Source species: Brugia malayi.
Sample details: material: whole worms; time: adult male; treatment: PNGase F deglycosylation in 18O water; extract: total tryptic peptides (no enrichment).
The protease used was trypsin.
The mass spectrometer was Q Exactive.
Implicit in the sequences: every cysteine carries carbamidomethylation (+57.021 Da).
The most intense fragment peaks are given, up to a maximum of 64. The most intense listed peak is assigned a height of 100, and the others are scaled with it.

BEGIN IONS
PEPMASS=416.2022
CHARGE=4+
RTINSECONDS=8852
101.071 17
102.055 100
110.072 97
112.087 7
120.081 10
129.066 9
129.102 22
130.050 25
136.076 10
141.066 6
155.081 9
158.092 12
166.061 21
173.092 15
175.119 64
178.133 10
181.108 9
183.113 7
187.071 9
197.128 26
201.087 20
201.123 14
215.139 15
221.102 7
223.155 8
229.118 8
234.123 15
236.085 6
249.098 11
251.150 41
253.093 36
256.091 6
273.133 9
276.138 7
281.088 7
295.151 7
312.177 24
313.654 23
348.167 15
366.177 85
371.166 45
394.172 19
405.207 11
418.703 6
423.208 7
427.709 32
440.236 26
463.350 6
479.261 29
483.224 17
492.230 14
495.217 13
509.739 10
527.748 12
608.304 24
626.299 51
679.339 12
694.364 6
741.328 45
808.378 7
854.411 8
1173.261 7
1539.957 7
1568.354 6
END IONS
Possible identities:
1) IHDLEAELDGEQHR: secure, 99%
Modifications: none | Molecular formula: C69H108N22O26 | Monoisotopic mass: 1660.7805 Da | Precursor mass error: -0.5 ppm | Backbone bonds with an ion: 11 of 13 | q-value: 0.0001 | Precursor neutral mass: 1660.780 Da | Order not fixed by the main ion series: I1-H2, G10-E11
Ion assignments: 175.12 (y1); 312.18 (y2); 440.24 (y3); 626.30 (y5); 313.65 (y5++); 741.33 (y6); 371.17 (y6++); 854.41 (y7); 427.71 (y7++); 492.23 (y8++); 527.75 (y9++); 251.15 (b2); 366.18 (b3); 479.26 (b4); 608.30 (b5); 679.34 (b6); 808.38 (b7); 158.09 (y1-NH3); 295.15 (y2-NH3); 423.21 (y3-NH3); 276.14 (y4-H2O++); 418.70 (y7-H2O++); 483.22 (y8-H2O++); 348.17 (b3-H2O); 223.16 (a2); 173.09 (int(EA-CO)); 187.07 (int(GE)); 201.09 (int(EA)); 201.12 (int(DL-CO)); 229.12 (int(DL)); 253.09 (int(HD)); 495.22 (int(HDLE)); 101.07 (Q immonium); 102.06 (E immonium); 110.07 (H immonium); 112.09 (R-NH3 immonium)